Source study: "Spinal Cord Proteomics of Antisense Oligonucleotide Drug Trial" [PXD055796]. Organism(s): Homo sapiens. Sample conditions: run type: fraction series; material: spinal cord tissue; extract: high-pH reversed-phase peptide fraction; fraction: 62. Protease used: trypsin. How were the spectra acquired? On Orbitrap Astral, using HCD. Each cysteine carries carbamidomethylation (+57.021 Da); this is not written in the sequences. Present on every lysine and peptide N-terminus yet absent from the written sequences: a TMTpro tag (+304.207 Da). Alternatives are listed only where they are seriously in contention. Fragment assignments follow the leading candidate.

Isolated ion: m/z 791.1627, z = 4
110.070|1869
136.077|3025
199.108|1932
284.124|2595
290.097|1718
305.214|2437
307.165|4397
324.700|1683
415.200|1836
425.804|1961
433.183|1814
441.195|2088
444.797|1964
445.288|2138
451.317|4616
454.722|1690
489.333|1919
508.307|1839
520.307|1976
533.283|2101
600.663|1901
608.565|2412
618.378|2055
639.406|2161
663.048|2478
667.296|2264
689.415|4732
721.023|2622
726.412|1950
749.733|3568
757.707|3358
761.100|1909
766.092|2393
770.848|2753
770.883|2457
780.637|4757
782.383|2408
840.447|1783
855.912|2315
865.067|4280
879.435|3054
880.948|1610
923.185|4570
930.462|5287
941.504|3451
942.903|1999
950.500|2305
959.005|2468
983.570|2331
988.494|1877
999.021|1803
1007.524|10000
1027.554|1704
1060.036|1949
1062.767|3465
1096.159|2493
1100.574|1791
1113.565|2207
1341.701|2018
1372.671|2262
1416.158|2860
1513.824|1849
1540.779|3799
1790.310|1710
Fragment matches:
ion	m/z
intact tag	305.214
b2	489.333
b3	618.378
b4	689.415
y15²⁺	770.883
y9	930.462
y11	1100.574
y28²⁺	1372.671
Peptide: LAEAPSPAPTPSPTPVEDLGPQTSTSPGR
Reliability: 90%
Modifications: only the fixed ones
Precursor error: +0.1 ppm
Share of listed intensity explained: 14%
Cleavages seen: 7 of 28
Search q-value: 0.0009
Protein match: Protein scribble homolog (SCRIB, Q14160)
Protein's organism: Homo sapiens
Order taken from the database: P5-T14, P15-D18, L19-G20, P21-R29